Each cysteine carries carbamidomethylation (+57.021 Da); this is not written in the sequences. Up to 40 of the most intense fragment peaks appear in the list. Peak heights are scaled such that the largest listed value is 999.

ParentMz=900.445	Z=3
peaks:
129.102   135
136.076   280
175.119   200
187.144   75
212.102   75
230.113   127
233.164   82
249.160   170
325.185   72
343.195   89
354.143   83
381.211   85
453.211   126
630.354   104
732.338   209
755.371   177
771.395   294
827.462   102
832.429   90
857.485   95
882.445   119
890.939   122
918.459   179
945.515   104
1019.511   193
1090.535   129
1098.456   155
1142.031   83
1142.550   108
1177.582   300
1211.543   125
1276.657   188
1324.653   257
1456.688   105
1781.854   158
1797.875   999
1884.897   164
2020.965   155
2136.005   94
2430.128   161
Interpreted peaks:
175.119 y1 +R
827.462 y7
2020.965 y18
2136.005 y19 +D
1142.031 y20 2+ +F
2430.128 y21 +F
1324.653 b12-H2O
129.102 a2
136.076 imm Y
Best match: VGLFFDAGSRYETDSNLGITHMLR
Est. probability: 90%
PTMs: none; Formula: C119H183N33O37S; Theoretical neutral mass: 2698.3173 Da; Cleavages seen: 6 of 23; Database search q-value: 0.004; Precursor neutral mass: 2698.313 Da

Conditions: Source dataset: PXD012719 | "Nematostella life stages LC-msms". organism=Nematostella vectensis. The proteins were cleaved with trypsin. Analysis was carried out on Q Exactive. Peaks come from MaxQuant's processed lists, in which most multiply charged fragments are given as 1+.